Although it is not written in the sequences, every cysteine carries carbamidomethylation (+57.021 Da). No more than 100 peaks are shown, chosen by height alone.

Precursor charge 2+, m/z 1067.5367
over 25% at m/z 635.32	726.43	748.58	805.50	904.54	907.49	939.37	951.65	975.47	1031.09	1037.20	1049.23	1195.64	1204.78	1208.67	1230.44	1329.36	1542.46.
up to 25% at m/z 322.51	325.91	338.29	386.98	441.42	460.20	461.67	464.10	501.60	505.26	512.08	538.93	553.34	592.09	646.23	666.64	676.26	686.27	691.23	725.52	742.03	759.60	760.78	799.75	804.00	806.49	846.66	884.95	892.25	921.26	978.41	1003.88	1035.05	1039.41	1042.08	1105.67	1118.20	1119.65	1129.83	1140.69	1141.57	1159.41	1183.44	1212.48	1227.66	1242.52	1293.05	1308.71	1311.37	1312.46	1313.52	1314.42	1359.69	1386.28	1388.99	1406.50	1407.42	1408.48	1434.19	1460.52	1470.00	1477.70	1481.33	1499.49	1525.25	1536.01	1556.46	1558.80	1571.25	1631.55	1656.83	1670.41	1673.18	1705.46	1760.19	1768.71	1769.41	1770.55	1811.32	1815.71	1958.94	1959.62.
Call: SDYLLSM[Oxidation]IGYAVGLGNVW[Trp->Kynurenin]R - highly likely
Modifications: oxidation on M7 and oxidation to kynurenine on W18
Monoisotopic mass: 2133.0565 Da
Intensity explained: 34%
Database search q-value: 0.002
Order taken from the database: S1-Y3, S6-M7, G9-Y10, G15-N16, V17-R19
Interpreted peaks: 338.29 [a3] | 464.10 [y3] | 592.09 [b5] | 635.32 [y5] | 748.58 [y6] | 805.50 [y7] | 806.49 [y7 isotope] | 884.95 [y16 2+] | 904.54 [y8] | 921.26 [b8-H2O] | 939.37 [b8] | 975.47 [y9] | 978.41 [b9-H2O] | 1141.57 [b10-H2O] | 1159.41 [b10] | 1195.64 [y11] | 1212.48 [b11-H2O] | 1230.44 [b11] | 1308.71 [y12] | 1329.36 [b12] | 1768.71 [y16]

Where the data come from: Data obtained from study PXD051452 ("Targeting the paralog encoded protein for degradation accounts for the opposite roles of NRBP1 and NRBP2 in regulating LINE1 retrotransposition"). This one is from Homo sapiens. Experimental condition: strain: MCF-7; material: cells; extract: immunoprecipitate, in-gel trypsin digest. Enzymatic digestion was performed using trypsin. Fragment tolerance: 0.5 m/z.